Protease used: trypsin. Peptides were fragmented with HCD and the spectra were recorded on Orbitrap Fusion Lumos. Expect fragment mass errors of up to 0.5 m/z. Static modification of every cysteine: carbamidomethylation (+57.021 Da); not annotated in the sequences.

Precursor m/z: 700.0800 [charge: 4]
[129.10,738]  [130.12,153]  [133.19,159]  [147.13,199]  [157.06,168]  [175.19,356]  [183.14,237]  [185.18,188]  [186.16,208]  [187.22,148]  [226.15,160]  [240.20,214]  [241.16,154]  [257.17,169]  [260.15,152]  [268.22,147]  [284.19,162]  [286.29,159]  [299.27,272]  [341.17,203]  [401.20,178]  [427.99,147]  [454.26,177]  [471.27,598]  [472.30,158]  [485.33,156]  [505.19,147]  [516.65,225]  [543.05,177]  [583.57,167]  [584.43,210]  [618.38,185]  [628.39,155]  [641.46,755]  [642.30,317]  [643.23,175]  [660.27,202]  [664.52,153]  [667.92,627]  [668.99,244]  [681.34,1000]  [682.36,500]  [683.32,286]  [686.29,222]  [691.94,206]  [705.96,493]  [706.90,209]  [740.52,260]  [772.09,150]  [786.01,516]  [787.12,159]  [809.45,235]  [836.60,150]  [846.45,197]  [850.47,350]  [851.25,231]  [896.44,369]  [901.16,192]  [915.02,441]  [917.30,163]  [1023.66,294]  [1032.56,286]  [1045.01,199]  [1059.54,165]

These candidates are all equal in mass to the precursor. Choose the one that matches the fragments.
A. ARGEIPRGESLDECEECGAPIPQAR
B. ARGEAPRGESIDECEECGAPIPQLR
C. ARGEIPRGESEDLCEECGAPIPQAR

Candidate A.

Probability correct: 0.99
Assigned peaks: y1-H2O 157.06, y1 175.19, a3 257.17, b3-NH3 268.22, y6 2+ 341.17, y4-NH3 454.26, y4 471.27, y4 13C 472.30, y9 2+ 485.33, y5 584.43, b12 2+ 641.46, y6 681.34, y6 13C 682.36, b13 2+ 705.96, b14 2+ 786.01, y8 809.45, b15 2+ 850.47, b16 2+ 915.02, b18 2+ 1023.66